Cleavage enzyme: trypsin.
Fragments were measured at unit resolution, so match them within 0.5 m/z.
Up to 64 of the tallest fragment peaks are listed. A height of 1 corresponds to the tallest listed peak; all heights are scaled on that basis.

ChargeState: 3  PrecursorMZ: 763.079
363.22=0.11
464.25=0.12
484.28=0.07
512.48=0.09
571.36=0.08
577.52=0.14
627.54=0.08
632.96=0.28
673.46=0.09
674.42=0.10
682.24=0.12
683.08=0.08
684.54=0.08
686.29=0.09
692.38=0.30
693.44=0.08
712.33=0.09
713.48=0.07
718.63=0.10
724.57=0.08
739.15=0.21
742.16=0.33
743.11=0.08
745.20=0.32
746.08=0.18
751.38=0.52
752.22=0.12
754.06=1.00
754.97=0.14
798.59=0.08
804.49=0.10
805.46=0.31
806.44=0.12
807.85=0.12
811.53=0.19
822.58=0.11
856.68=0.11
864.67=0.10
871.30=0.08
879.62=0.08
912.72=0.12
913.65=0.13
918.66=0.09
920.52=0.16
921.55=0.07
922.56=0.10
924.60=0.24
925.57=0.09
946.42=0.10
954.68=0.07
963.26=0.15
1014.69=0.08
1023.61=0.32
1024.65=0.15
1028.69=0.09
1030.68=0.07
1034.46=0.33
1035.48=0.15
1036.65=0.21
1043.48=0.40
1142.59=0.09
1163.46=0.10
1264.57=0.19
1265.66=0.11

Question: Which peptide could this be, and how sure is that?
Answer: IKELLDVLVTENDLDLTSEK
P(correct): 99%

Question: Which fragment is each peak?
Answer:
m/z 363.22: y3
m/z 464.25: y4
m/z 484.28: b4
m/z 512.48: b9 2+
m/z 627.54: b11 2+
m/z 632.96: y11 2+
m/z 673.46: y12-H2O 2+
m/z 682.24: y12 2+
m/z 692.38: y6
m/z 693.44: y6 iso1
m/z 712.33: b6
m/z 739.15: y13 2+
m/z 742.16: b13 2+
m/z 798.59: b14 2+
m/z 805.46: y7
m/z 806.44: y7 iso1
m/z 811.53: b7
m/z 912.72: b16 2+
m/z 920.52: y8
m/z 921.55: y8 iso1
m/z 924.60: b8
m/z 925.57: b8 iso1
m/z 963.26: b17 2+
m/z 1014.69: y18-H2O 2+
m/z 1023.61: y18 2+ or b9
m/z 1034.46: y9
m/z 1035.48: y9 iso1
m/z 1163.46: y10
m/z 1264.57: y11
m/z 1265.66: y11 iso1

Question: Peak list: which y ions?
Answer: y3, y4, y6, y7, y8, y9, y10, y11, y12 and y13.

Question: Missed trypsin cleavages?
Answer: Yes: after K2 (1 in all).

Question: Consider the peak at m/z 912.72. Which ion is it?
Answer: The ion observed at m/z 912.72 is b16 2+. It represents the first 16 residues (IKELLDVLVTENDLDL), charge 2+.